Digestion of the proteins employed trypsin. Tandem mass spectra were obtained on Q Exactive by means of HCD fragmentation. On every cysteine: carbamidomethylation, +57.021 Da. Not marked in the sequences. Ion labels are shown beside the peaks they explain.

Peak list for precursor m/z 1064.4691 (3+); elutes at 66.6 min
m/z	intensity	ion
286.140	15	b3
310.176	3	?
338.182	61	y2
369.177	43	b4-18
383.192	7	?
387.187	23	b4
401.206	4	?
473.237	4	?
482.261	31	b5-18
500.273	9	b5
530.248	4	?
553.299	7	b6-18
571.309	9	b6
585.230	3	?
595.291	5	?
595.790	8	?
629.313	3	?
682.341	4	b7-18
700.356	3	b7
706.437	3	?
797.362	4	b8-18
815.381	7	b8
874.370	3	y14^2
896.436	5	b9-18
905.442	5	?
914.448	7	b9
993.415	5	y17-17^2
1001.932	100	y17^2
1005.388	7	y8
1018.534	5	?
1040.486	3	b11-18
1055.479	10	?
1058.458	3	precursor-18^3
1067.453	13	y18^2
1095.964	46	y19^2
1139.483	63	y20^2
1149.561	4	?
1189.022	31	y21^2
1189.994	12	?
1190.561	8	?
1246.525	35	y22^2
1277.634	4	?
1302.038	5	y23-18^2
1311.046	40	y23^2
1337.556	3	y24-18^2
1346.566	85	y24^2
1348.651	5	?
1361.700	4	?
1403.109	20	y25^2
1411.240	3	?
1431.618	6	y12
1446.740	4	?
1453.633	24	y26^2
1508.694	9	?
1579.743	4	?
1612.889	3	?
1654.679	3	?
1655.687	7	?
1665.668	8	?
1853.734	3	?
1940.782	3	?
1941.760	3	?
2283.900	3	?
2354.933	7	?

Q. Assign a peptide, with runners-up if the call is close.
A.
1. DAVTIAEDVSGMPGTCRPVTEGCMGFDYR | 0.99

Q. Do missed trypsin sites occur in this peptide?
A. None.